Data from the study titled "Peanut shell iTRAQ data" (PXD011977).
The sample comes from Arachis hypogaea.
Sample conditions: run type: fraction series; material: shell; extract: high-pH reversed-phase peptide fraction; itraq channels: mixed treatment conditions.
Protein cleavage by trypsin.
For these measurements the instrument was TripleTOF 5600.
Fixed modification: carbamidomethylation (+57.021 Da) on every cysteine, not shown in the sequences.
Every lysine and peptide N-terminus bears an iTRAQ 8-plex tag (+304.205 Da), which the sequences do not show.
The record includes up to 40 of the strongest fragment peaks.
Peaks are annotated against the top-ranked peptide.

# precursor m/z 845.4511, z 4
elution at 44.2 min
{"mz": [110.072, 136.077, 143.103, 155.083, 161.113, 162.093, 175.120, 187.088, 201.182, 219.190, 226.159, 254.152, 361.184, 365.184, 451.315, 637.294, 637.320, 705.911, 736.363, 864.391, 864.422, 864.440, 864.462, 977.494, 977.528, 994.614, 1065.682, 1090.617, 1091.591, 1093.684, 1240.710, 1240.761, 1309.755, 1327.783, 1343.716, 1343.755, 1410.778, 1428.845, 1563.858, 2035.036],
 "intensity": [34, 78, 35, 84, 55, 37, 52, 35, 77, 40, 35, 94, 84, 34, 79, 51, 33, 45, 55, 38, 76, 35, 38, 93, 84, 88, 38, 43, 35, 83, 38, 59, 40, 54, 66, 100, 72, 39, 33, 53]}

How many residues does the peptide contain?
24 residues.

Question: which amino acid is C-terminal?
The residue is arginine (R).

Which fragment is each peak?
m/z 254.152: int. PGV
m/z 994.614: b3
m/z 155.083: int. PG
m/z 361.184: y3
m/z 1093.684: b4
m/z 136.077: imm Y
m/z 864.422: y7
m/z 1240.761: b5
m/z 736.363: y6
m/z 1327.783: b6
m/z 175.120: y1
m/z 637.294: y5
m/z 705.911: b7-H2O^2
m/z 1428.845: b7

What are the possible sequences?
KEQVFSTYSDNQPGVLIQVFEGER
ID confidence: very strong
Alternatives: none close

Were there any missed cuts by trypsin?
1 left uncut: after K1.

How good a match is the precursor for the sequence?
The calculated m/z is 845.4502, so the error is +1.1 ppm.

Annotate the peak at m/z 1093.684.
m/z 1093.684 is b4: the first 4 residues (KEQV), charge 1+.

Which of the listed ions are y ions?
y1, y3, y5, y6 and y7.